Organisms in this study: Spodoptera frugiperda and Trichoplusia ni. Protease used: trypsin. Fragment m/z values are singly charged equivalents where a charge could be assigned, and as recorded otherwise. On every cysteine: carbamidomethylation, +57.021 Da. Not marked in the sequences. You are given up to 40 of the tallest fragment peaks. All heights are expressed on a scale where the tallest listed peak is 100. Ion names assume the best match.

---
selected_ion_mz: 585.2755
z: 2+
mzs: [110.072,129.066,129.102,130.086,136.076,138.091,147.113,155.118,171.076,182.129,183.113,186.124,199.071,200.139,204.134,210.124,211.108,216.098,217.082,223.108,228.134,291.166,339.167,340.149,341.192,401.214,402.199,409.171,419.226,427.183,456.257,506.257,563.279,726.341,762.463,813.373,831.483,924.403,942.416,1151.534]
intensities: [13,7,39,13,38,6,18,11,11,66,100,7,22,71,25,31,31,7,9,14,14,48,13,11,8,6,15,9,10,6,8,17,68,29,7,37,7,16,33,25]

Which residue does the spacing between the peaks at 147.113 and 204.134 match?
The gap is 57.021, which matches glycine (G), residue mass 57.021.

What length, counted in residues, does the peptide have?
Number of residues: 11.

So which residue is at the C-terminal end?
The residue is lysine (K).

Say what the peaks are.
147.11 -> y1 +K; 204.13 -> y2 +G; 291.17 -> y3 +S; 419.23 -> y4 +Q; 506.26 -> y5 +S; 563.28 -> y6 +G; 726.34 -> y7 +Y; 813.37 -> y8 +S; 942.42 -> y9 +E; 228.13 -> b2 +QV; 129.10 -> y1-H2O; 130.09 -> y1-NH3; 186.12 -> y2-H2O; 401.21 -> y4-H2O; 402.20 -> y4-NH3; 924.40 -> y9-H2O; 210.12 -> b2-H2O; 211.11 -> b2-NH3; 339.17 -> b3-H2O; 340.15 -> b3-NH3; 427.18 -> b4-NH3; 200.14 -> a2; 199.07 -> int ES-H2O; 216.10 -> int SQ; 217.08 -> int ES; 136.08 -> immonium Y

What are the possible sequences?
QVESYGSQSGK
Conf.: 99%

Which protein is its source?
Peptidyl-prolyl cis-trans isomerase (LOC118268330, A0A2H1V328, Spodoptera frugiperda), residues 141 to 151.